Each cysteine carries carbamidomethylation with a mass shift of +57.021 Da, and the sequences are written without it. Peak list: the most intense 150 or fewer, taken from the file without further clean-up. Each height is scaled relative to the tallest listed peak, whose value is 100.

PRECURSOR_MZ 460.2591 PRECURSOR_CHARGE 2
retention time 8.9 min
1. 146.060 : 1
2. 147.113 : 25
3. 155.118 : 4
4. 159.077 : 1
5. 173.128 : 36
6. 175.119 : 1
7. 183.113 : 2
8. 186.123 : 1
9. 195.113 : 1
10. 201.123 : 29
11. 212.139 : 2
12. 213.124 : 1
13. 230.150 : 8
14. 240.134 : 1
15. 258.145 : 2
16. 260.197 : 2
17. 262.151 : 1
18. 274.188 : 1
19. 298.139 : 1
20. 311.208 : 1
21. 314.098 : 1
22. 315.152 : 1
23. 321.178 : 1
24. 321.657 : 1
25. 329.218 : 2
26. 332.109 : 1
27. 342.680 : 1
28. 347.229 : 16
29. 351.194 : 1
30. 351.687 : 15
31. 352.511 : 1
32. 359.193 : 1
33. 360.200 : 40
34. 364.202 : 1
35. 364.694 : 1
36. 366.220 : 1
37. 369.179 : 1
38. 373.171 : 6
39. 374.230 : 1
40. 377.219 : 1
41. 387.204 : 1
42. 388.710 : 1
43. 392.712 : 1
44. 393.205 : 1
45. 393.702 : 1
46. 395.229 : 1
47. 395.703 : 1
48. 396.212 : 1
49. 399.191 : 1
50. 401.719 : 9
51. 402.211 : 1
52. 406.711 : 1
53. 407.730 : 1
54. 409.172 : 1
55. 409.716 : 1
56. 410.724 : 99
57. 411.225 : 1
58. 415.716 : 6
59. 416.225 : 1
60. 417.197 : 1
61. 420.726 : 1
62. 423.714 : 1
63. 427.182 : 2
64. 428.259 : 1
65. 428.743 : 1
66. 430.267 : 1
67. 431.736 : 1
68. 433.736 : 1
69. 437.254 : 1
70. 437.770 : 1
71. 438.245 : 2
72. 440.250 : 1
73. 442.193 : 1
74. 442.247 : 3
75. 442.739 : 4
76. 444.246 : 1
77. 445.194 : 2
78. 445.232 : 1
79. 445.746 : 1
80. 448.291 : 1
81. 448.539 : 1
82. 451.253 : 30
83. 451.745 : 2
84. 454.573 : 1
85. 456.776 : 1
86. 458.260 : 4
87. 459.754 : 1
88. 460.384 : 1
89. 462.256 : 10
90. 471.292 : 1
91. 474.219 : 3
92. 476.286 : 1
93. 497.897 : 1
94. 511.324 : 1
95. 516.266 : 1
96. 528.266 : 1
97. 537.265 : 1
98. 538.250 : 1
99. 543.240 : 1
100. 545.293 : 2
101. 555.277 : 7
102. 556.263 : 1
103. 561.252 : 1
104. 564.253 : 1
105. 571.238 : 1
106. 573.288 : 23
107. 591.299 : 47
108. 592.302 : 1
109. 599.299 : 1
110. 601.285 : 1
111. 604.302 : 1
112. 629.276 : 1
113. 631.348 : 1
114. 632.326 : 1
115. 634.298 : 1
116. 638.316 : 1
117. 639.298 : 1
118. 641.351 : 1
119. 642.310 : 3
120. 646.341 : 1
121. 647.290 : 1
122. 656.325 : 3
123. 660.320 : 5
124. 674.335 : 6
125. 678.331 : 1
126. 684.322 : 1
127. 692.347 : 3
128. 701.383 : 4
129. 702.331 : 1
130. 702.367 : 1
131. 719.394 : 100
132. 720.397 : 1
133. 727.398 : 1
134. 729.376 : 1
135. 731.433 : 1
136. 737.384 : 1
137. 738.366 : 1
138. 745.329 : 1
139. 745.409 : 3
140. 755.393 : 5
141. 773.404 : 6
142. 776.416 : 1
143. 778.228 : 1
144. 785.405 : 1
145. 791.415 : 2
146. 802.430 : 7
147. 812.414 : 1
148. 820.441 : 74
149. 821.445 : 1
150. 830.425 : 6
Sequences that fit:
1. VTKEDSIK (prob. 0.99)
Mass error: +1.6 ppm; Matched intensity: 87%; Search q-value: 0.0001; Protein: Ribosomal protein RPL11 (RPL11, A0A125YTH5); Protein positions: 155-162; Residues the ladder does not order: none
Ion assignments: y1 147.113 | a2 173.128 | b2-H2O 183.113 | b2 201.123 | int. TK-H2O 212.139 | int. TK 230.150 | int. KE-H2O 240.134 | int. KE 258.145 | y2 260.197 | b3-H2O 311.208 | int. EDS-H2O 314.098 | b6-H2O(2+) 321.657 | b3 329.218 | int. EDS 332.109 | y3 347.229 | y6-H2O(2+) 351.194 | y6-NH3(2+) 351.687 | int. TKE 359.193 | y6(2+) 360.200 | int. KED 373.171 | b7(2+) 387.204 | y7-H2O(2+) 401.719 | y7-NH3(2+) 402.211 | y7(2+) 410.724 | y7(2+) isotope 411.225 | a4 430.267 | b4-H2O 440.250 | y4-H2O 444.246 | int. EDSI 445.194 | y4-NH3 445.232 | precursor-H2O(2+) 451.253 | precursor-NH3(2+) 451.745 | b4 458.260 | y4 462.256 | int. TKED 474.219 | a5 545.293 | b5-H2O 555.277 | b5-NH3 556.263 | b5 573.288 | y5 591.299 | y5 isotope 592.302 | a6 632.326 | b6-H2O 642.310 | b6 660.320 | y6-H2O 701.383 | y6-NH3 702.367 | y6 719.394 | y6 isotope 720.397 | a7 745.409 | b7-H2O 755.393 | b7 773.404 | y7-H2O 802.430 | y7 820.441 | y7 isotope 821.445

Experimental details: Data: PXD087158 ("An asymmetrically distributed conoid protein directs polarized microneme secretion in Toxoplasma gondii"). Sample organism: Toxoplasma gondii ME49. Sample details: extract: streptavidin enrichment of biotinylated proteins, in-gel tryptic digest. Protease: trypsin.